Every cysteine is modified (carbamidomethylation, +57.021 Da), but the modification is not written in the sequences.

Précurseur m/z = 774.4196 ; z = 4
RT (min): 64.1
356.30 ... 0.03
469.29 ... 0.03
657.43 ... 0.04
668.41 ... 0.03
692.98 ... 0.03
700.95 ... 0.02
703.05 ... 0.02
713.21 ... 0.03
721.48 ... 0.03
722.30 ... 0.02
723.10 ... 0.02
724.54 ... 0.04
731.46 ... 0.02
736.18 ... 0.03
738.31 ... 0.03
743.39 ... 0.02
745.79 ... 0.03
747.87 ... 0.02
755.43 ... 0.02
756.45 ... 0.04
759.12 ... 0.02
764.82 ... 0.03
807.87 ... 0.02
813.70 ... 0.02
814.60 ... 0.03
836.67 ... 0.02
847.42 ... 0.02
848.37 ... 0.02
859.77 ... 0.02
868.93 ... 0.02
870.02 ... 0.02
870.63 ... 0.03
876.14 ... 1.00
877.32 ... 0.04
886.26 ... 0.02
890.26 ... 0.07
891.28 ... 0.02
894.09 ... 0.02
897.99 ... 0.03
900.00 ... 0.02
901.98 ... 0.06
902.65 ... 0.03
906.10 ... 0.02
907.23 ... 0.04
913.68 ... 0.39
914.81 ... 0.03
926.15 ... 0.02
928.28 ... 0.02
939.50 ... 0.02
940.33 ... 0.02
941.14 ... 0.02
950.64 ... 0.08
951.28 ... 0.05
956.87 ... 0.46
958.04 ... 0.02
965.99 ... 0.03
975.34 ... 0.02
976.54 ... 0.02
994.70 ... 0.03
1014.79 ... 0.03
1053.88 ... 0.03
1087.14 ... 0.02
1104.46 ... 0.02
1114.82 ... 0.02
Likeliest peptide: LLEIPSDVTVTLN[+0.9840]DNNTVAVKGPKGELTR
Conf.: long shot
Lower-ranked matches: LLEIPSDVTVTLNDNN[+0.9840]TVAVKGPKGELTR (long shot); LLEIPSDVTVTLNDNNTVAVKGPKGELTR selected as M+1 (long shot); LLEIPSDVTVTLNDN[+0.9840]NTVAVKGPKGELTR (long shot)
Marked peaks (best match): {"356.30": "b3", "469.29": "b4", "876.14": "y25+++", "913.68": "y26+++", "950.64": "b9-H2O", "956.87": "y27+++"}

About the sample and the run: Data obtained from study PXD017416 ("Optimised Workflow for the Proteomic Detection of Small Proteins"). The sample derives from Bacillus subtilis subsp. subtilis str. 168. The sample: strain: 168 trp+; material: cells (intracellular proteins); extract: Arg-C digest; method: LTQ Orbitrap Elite, CID. These are CID spectra. Fragments were measured at unit resolution, so match them within 0.5 m/z.